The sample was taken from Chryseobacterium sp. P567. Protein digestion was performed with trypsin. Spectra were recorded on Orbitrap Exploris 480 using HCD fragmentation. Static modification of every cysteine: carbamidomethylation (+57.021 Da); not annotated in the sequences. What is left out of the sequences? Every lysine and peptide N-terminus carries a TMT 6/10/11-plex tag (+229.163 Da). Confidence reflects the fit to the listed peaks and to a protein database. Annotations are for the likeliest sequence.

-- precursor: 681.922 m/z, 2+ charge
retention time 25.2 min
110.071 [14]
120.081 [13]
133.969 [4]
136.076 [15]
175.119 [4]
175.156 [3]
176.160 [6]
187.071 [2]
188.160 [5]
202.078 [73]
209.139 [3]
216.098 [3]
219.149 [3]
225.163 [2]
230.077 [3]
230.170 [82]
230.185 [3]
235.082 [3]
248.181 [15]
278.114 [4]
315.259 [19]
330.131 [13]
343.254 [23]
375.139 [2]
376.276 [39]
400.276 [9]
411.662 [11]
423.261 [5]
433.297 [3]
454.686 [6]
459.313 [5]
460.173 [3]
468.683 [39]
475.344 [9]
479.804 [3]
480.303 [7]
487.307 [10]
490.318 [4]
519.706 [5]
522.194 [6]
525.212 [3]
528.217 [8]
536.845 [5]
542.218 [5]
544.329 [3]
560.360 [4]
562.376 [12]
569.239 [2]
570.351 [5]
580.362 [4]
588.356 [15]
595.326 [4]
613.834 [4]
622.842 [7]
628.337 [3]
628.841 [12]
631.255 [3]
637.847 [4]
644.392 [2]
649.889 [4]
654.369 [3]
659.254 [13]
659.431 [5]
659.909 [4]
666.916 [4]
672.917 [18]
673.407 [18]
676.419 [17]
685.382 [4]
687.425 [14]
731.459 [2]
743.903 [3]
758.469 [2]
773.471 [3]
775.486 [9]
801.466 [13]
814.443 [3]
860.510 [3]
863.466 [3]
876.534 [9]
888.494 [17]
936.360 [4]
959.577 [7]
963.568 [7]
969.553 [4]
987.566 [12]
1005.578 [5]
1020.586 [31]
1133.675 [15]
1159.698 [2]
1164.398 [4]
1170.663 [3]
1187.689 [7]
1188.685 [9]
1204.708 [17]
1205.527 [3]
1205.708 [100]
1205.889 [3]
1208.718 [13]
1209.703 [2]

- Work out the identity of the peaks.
  - 230.170: whole tag
- 315.259: a1
- 343.254: b1
- 376.276: y1
- 400.276: b2
- 459.313: a3
- 475.344: y2
- 487.307: b3
- 560.360: a4
- 562.376: y3
- 588.356: b4
- 659.431: a5
- 672.917: p-H2O²⁺
- 673.407: p-NH3²⁺
- 676.419: y4
- 687.425: b5
- 773.471: a6
- 775.486: y5
- 801.466: b6
- 876.534: y6
- 888.494: b7
- 959.577: a8
- 963.568: y7
- 969.553: b8-H2O
- 987.566: b8
- 1020.586: y8

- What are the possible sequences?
  LGSTVNSVK
Estimated probability: 99%

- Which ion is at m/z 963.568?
  m/z 963.568 corresponds to y7, i.e. the last 7 residues (STVNSVK), charge 1+.

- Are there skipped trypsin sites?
  No missed cleavages.

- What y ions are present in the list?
  y1, y2, y3, y4, y5, y6, y7 and y8.

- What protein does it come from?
  Pyruvate decarboxylase (SAMN05421785_11365, A0A1N7QL25, Chryseobacterium gambrini), residues 156 to 164 (not unique: other genes encoding it, 2).